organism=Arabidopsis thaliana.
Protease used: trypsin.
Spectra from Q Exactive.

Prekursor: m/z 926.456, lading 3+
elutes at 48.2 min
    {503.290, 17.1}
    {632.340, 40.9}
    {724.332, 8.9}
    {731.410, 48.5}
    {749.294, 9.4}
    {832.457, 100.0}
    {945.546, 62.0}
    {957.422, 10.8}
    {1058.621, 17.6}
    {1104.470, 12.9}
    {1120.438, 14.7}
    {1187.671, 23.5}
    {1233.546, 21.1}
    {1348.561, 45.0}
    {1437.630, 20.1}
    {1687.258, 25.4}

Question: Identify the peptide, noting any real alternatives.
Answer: IDLEDQQDFEDLEELLTVEQTVR
Confidence: 99%

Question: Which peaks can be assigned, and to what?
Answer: 832.46 is y7, 945.55 is y8, 731.41 is y6, 1348.56 is b11, 632.34 is y5, 1187.67 is y10, 1233.55 is b10, 1058.62 is y9, 503.29 is y4, 957.42 is b8

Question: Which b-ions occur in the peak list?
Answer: b8, b10 and b11.

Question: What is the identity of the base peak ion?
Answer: What appears at m/z 832.457 is y7, namely the last 7 residues (TVEQTVR), charge 1+.

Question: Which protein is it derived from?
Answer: (thale cress) hypothetical protein (AT9943_LOCUS5207, A0A7G2E850), residues 171 to 193; the same sequence is also encoded elsewhere (other genes: 3).

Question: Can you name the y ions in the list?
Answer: y4, y5, y6, y7, y8, y9 and y10.